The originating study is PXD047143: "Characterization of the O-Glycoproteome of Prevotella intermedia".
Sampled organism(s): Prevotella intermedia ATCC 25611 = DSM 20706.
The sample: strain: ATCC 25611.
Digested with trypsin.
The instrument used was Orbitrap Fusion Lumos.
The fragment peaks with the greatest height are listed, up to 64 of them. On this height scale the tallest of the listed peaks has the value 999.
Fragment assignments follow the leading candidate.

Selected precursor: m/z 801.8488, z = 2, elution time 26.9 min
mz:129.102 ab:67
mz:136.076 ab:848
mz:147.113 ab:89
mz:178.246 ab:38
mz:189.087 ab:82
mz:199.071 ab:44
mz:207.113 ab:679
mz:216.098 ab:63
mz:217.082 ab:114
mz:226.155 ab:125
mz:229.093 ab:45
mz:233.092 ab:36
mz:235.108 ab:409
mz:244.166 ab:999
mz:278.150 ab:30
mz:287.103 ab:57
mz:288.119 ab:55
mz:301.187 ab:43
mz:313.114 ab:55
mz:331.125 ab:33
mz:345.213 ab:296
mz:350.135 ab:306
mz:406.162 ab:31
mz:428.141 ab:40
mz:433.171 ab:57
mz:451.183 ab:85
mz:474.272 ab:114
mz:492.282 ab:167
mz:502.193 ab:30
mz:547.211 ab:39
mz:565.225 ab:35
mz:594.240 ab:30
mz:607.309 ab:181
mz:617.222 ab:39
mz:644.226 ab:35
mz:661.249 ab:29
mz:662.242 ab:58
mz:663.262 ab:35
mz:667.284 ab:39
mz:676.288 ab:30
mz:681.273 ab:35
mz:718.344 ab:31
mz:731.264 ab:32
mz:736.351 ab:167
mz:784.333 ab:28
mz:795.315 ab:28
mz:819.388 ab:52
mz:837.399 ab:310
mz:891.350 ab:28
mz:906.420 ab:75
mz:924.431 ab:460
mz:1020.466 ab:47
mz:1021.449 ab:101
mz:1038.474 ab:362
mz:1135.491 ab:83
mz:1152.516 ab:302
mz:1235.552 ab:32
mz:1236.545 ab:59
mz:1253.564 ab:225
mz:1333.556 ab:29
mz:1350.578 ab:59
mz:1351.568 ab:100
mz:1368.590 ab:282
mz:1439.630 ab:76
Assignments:
147.11 y1
244.17 y2
345.21 y3
492.28 y4
607.31 y5
736.35 y6
837.40 y7
924.43 y8
1038.47 y9
1152.52 y10
1253.56 y11
1368.59 y12
1439.63 y13
235.11 b2
350.14 b3
451.18 b4
565.23 b5
129.10 y1-H2O
226.16 y2-H2O
474.27 y4-H2O
718.34 y6-H2O
819.39 y7-H2O
906.42 y8-H2O
1020.47 y9-H2O
1021.45 y9-NH3
1135.49 y10-NH3
1235.55 y11-H2O
1236.55 y11-NH3
1350.58 y12-H2O
1351.57 y12-NH3
676.29 y12-NH3 2+
433.17 b4-H2O
547.21 b5-H2O
662.24 b6-NH3
207.11 a2
189.09 ST internal
199.07 DT-H2O internal
216.10 TN internal
217.08 DT internal
229.09 NN internal
288.12 ADT internal
313.11 DTN-H2O internal
331.13 DTN internal
136.08 imm Y
Hits:
- YADTNNSTEDFTPK (99%)
PTMs: none | Theoretical neutral mass: 1601.6845 Da | Matched intensity: 92% | Bonds covered: 13 of 13 | Measured neutral mass: 1601.683 Da